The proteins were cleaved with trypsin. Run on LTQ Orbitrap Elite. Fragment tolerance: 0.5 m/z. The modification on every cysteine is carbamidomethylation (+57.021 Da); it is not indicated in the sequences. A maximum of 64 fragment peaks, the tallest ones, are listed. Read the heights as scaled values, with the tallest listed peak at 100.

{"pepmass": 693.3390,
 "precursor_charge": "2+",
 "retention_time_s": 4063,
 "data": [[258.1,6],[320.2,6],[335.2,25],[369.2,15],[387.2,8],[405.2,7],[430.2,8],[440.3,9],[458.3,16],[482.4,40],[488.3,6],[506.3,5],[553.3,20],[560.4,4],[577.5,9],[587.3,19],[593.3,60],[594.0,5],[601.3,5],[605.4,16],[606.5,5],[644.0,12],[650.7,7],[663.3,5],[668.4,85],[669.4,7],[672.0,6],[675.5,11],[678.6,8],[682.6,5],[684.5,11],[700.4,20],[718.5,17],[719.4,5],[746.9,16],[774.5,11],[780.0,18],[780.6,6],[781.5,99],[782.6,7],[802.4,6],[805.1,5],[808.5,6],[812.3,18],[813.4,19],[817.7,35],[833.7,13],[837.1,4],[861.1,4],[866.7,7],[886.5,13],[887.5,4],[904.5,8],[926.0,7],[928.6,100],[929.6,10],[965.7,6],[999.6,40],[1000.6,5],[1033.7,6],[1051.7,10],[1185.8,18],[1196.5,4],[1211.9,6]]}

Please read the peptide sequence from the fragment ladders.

Precursor: m/z 693.3390; charge: 2+; neutral mass: 1384.663 Da.

For the y series, read from the C-terminus and start from water plus a proton (19.018):
y2 335.2: +316.2 = perhaps C(+57.02) + R (order unknown)
y3 482.4: +147.2 = F
y4 553.3: +70.9 = A
y5 668.4: +115.1 = D
y6 781.5: +113.1 = L/I
y7 928.6: +147.1 = F
y8 999.6: +71.0 = A
y9 1185.8: +186.2 = W
Interval from the last y ion to the full peptide (MH+): 199.9 = perhaps A + E, or L/I + S, or T + V (order unknown)

b ladder as read from the N-terminus, with a proton (1.007) as the base:
b? 387.2: +386.2 = a gap, not read here
b? 458.3: +71.1 = A
b? 605.4: +147.1 = F
b? 718.5: +113.1 = L/I
b? 904.5: +186.0 = perhaps W, or A + D, or E + G, or S + V (order unknown)
b? 1051.7: +147.2 = F
Taking water and the last b ion from MH+ leaves 316.0 = perhaps C(+57.02) + R (order unknown)

From these steps alone: [199.9]WAFLDAF[316.2]. L = Leu or Ile.

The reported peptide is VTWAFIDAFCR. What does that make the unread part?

199.9 Da is VT, whose residues add up to 200.116.
316.2 Da is C[+57.0215]R, whose residues add up to 316.132.
The whole peptide comes to 1384.660 Da, against 1384.663 measured.

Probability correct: 0.99
Annotated peaks:
| m/z | ion |
|---|---|
| 335.2 | y_2 |
| 482.4 | y_3 |
| 553.3 | y_4 |
| 668.4 | y_5 |
| 781.5 | y_6 |
| 928.6 | y_7 |
| 999.6 | y_8 |
| 1185.8 | y_9 |
| 593.3 | y_9²⁺ |
| 644.0 | y_10²⁺ |
| 387.2 | b_3 |
| 458.3 | b_4 |
| 605.4 | b_5 |
| 718.5 | b_6 |
| 904.5 | b_8 |
| 1051.7 | b_9 |
| 369.2 | b_3-H2O |
| 440.3 | b_4-H2O |
| 587.3 | b_5-H2O |
| 700.4 | b_6-H2O |
| 886.5 | b_8-H2O |
| 1033.7 | b_9-H2O |
| 684.5 | parent-H2O²⁺ |
| 606.5 | b_5 13C |
| 669.4 | y_5 13C |
| 719.4 | b_6 13C |
| 782.6 | y_6 13C |
| 887.5 | b_8-H2O 13C |
| 929.6 | y_7 13C |
| 1000.6 | y_8 13C |